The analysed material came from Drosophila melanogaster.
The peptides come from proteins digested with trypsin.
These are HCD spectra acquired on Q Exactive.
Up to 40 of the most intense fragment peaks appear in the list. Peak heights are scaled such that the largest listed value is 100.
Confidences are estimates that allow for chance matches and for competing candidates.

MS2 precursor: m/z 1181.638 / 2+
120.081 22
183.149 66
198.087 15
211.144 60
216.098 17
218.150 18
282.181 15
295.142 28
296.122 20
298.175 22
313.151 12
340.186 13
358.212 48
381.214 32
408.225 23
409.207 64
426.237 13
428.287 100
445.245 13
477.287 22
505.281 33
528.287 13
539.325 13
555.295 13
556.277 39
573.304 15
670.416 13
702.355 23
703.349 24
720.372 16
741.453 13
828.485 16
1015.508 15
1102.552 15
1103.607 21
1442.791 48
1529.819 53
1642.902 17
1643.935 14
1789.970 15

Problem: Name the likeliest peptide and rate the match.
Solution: QSPIFFISPIEGFASALEPLAK - 99%

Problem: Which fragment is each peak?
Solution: 428.287 [y4], 183.149 [internal PI-CO], 409.207 [b4-NH3], 211.144 [internal PI], 1529.819 [y15], 1442.791 [y14], 358.212 [internal PIF], 556.277 [b5-NH3], 505.281 [internal PIFF], 295.142 [b3-H2O], 703.349 [b6-NH3], 408.225 [b4-H2O], 702.355 [b6-H2O], 120.081 [Imm-F], 298.175 [internal SPI], 1103.607 [y11], 296.122 [b3-NH3], 218.150 [y2], 1642.902 [y16], 216.098 [b2], 720.372 [b6], 828.485 [y8], 198.087 [b2-H2O], 282.181 [internal PLA], 573.304 [b5], 1789.970 [y17], 555.295 [b5-H2O], 741.453 [y7], 340.186 [internal PIE], 426.237 [b4], 670.416 [y6], 539.325 [y5-H2O], 445.245 [internal SPIF], 313.151 [b3]

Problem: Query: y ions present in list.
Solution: y2, y4, y6, y7, y8, y11, y14, y15, y16 and y17.

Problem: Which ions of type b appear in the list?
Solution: b2, b3, b4, b5 and b6.